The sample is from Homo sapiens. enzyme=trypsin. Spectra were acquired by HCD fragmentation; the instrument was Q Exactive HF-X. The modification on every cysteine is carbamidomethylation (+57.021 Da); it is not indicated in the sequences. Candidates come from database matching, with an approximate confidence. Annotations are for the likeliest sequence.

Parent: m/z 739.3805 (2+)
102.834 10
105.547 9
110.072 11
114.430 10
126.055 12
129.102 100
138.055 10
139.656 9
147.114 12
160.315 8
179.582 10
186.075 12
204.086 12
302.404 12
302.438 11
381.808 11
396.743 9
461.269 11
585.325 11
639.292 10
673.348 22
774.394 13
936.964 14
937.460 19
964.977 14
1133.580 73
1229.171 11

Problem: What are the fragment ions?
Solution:
- 147.11: y1
- 461.27: y4
- 673.35: y6
- 774.39: y7
- 937.46: y8
- 1133.58: y10
- 129.10: y1-H2O

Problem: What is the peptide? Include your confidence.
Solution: TDKPVYTPDQSVK
Confidence: 0.99

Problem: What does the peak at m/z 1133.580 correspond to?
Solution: The signal at m/z 1133.580 is annotated y10: the last 10 residues (PVYTPDQSVK), charge 1+.

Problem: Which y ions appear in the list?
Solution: y1, y4, y6, y7, y8 and y10.

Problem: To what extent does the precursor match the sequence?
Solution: Calc. m/z 739.3803, error +0.3 ppm.